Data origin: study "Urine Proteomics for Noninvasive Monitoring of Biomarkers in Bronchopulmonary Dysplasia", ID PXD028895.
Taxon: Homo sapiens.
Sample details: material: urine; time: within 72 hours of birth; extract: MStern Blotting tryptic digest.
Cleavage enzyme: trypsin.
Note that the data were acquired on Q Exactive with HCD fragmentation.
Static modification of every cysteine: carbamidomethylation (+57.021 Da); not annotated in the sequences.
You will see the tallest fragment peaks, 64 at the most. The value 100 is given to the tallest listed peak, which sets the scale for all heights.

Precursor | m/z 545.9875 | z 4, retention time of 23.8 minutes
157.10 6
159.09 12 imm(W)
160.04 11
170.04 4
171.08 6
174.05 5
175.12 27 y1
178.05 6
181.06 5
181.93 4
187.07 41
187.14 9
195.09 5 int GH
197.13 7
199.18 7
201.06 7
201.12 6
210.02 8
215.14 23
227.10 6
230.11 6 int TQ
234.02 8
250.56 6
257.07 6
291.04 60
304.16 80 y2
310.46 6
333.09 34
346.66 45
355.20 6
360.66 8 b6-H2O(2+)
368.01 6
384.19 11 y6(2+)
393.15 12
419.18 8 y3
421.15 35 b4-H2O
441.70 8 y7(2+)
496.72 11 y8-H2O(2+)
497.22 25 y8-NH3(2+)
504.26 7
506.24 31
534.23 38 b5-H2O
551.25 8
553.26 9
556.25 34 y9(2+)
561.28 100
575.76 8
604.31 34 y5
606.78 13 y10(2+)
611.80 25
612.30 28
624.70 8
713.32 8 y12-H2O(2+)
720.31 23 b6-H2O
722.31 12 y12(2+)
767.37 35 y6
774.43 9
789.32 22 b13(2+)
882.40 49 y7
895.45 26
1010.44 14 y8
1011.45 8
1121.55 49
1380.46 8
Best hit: EDGHLWCATTQDYGKDER (prob. 0.99)
Theoretical neutral mass: 2179.9229 Da
Mass error: -0.9 ppm
Bond coverage: 10 of 17
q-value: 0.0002
Taxon: Homo sapiens
Neutral mass: 2179.921 Da
Order taken from the database: E1-W6, C7-A8, G14-K15